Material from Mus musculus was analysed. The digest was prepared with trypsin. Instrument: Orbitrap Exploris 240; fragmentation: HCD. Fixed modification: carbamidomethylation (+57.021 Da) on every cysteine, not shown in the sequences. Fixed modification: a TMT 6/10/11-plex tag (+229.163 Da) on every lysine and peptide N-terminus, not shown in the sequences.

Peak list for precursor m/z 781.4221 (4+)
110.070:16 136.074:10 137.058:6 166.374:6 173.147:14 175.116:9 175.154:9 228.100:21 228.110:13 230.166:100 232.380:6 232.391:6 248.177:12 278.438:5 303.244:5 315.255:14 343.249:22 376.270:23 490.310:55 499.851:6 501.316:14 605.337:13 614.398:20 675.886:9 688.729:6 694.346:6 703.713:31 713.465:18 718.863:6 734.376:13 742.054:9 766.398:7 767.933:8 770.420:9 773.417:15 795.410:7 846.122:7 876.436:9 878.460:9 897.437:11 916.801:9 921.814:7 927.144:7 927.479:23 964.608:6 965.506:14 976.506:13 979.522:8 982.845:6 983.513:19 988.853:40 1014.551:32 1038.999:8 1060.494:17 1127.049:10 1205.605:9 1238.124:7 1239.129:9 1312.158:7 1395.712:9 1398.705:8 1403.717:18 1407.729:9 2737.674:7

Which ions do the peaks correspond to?
376.270 = y1; 490.310 = y2; 605.337 = y3; 734.376 = y4; 897.437 = y5; 1060.494 = y6; 766.398 = y8++; 876.436 = y10++; 703.713 = y11+++; 742.054 = y12+++; 1205.605 = y14++; 927.479 = y18+++; 343.249 = b1; 501.316 = b3; 614.398 = b4; 713.465 = b5; 1014.551 = b8; 767.933 = b10++; 878.460 = b17+++; 315.255 = a1; 136.074 = immonium Y; 230.166 = cleaved tag

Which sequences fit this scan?
IGTLVGEDKYGNKYYEDNK
Probability: 99%